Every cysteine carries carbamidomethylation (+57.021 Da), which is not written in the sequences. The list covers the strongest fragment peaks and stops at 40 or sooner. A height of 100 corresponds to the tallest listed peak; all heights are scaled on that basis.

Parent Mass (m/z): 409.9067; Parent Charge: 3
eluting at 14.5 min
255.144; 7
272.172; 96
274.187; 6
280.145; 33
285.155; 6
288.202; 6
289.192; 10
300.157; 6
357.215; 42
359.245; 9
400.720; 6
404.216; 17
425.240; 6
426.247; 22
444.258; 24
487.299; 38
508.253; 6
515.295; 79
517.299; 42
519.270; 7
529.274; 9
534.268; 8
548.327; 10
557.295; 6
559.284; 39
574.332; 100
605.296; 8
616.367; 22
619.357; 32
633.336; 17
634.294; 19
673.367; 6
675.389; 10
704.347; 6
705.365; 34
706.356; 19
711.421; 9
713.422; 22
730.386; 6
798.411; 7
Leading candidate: RVTSAPVLDAAK
Confidence in the match: 99%
Calculated mass: 1226.6983 Da
Precursor error: -0.0 ppm
Intensity explained: 38%
Bonds covered: 5 of 11
Taxon: Myxococcus xanthus
Order not shown by the fragments: R1-S4, D9-K12
Labelled peaks: internal-LDA 300.157, y7²⁺ 357.215, y4 404.216, internal-PVLD 425.240, b4-H2O 426.247, b4 444.258, a5 487.299, b5 515.295, y5 517.299, y6 616.367, b7 711.421, y7 713.422

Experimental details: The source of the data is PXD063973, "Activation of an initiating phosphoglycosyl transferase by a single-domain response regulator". Sample origin: Myxococcus xanthus DK 1622. The sample: strain: DK1622 background; material: cells. Proteolysis: trypsin. The instrument was Orbitrap Exploris 480, and the fragmentation method was HCD.